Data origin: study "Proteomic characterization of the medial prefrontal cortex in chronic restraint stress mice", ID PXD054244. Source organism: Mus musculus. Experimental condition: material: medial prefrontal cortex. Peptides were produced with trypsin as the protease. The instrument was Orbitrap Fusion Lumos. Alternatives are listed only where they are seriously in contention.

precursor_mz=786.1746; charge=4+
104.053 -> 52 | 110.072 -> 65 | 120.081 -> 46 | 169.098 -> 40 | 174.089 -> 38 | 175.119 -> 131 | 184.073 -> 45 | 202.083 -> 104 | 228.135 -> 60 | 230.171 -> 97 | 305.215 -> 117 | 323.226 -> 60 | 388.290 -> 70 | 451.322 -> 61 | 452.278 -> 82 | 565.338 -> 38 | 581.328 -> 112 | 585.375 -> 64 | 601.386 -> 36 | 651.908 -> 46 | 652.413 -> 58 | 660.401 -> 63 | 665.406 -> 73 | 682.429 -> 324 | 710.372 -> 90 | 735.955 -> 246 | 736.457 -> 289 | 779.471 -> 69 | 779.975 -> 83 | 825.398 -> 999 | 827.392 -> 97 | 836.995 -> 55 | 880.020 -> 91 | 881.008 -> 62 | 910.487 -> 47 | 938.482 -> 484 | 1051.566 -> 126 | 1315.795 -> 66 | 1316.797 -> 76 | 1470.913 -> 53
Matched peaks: {"175.119": "y1", "585.375": "y5", "682.429": "y6", "601.386": "y8^2", "651.908": "y9^2", "1470.913": "y11", "735.955": "y11^2", "779.471": "y12^2", "581.328": "b2", "710.372": "b3", "825.398": "b4", "938.482": "b5", "1051.566": "b6", "665.406": "y6-17", "910.487": "a5", "169.098": "internal PA", "174.089": "internal NS-28", "184.073": "internal NS-18", "202.083": "internal NS", "228.135": "internal IN", "104.053": "immonium M", "120.081": "immonium F", "305.215": "cleaved tag", "652.413": "y9^2 isotope", "736.457": "y11^2 isotope", "779.975": "y12^2 isotope"}
Match: (tmtpro)-FEEDIINSMSNSPATSK(tmtpro)PPVTLR
Confidence in the match: 0.99
Mods: a TMTpro tag on the N-terminus and a TMTpro tag on K17 | Calculated monoisotopic mass: 3140.6673 Da | Error: +0.6 ppm | Bond coverage: 12 of 22 | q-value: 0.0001 | Protein match: Poly(rC)-binding protein 3 (Pcbp3, P57722) | Species: Mus musculus | Residues whose order the peaks leave open: F1-E2, N7-N11, P13-A14, S16-K17, P19-L22